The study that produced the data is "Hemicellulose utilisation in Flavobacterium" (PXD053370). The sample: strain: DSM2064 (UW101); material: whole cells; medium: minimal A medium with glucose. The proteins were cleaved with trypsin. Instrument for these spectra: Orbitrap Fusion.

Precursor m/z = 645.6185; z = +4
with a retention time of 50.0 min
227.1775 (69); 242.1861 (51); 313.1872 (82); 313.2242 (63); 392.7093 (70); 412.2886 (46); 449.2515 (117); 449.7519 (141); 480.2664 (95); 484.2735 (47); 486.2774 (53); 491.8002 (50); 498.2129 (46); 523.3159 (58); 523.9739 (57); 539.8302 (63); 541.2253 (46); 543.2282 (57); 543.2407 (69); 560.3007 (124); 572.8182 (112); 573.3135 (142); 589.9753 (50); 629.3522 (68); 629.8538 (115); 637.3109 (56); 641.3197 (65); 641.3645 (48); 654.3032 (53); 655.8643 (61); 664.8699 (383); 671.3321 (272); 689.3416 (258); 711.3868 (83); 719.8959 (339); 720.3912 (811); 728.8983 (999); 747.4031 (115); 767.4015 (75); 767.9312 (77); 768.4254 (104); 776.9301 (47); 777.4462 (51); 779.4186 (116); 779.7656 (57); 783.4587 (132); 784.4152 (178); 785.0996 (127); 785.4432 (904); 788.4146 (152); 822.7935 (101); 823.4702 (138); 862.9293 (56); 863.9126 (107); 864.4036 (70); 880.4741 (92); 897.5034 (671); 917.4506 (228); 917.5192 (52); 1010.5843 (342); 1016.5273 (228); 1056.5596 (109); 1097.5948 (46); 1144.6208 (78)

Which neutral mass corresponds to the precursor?
Take the m/z, subtract 1.00728, multiply what remains by 4, and you get 2578.445 Da.

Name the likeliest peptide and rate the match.
IIIKGEENLLQAIKVEVEGNELK - 0.99

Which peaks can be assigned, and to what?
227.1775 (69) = b2; 242.1861 (51) = y2-H2O; 313.1872 (82) = LQA internal; 313.2242 (63) = AIK internal; 392.7093 (70) = unassigned; 412.2886 (46) = IIKG internal; 449.2515 (117) = b8 2+; 449.7519 (141) = unassigned; 480.2664 (95) = unassigned; 484.2735 (47) = unassigned; 486.2774 (53) = y13 3+; 491.8002 (50) = unassigned; 498.2129 (46) = unassigned; 523.3159 (58) = unassigned; 523.9739 (57) = y14 3+; 539.8302 (63) = unassigned; 541.2253 (46) = unassigned; 543.2282 (57) = unassigned; 543.2407 (69) = unassigned; 560.3007 (124) = y5; 572.8182 (112) = y10 2+; 573.3135 (142) = unassigned; 589.9753 (50) = unassigned; 629.3522 (68) = y11 2+; 629.8538 (115) = unassigned; 637.3109 (56) = unassigned; 641.3197 (65) = unassigned; 641.3645 (48) = prec-NH3 4+; 654.3032 (53) = unassigned; 655.8643 (61) = y12-H2O 2+; 664.8699 (383) = y12 2+; 671.3321 (272) = y6-H2O; 689.3416 (258) = y6; 711.3868 (83) = unassigned; 719.8959 (339) = y13-H2O 2+; 720.3912 (811) = y13-NH3 2+; 728.8983 (999) = y13 2+; 747.4031 (115) = y20 3+; 767.4015 (75) = unassigned; 767.9312 (77) = unassigned; 768.4254 (104) = unassigned; 776.9301 (47) = y14-NH3 2+; 777.4462 (51) = unassigned; 779.4186 (116) = unassigned; 779.7656 (57) = unassigned; 783.4587 (132) = b7; 784.4152 (178) = unassigned; 785.0996 (127) = y21 3+; 785.4432 (904) = y14 2+; 788.4146 (152) = y7; 822.7935 (101) = y22 3+; 823.4702 (138) = unassigned; 862.9293 (56) = unassigned; 863.9126 (107) = unassigned; 864.4036 (70) = unassigned; 880.4741 (92) = b8-NH3; 897.5034 (671) = b8; 917.4506 (228) = y8; 917.5192 (52) = unassigned; 1010.5843 (342) = b9; 1016.5273 (228) = y9; 1056.5596 (109) = y19 2+; 1097.5948 (46) = unassigned; 1144.6208 (78) = y10

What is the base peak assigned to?
Peak m/z 728.8983 -> y13 2+: the last 13 residues (QAIKVEVEGNELK), charge 2+.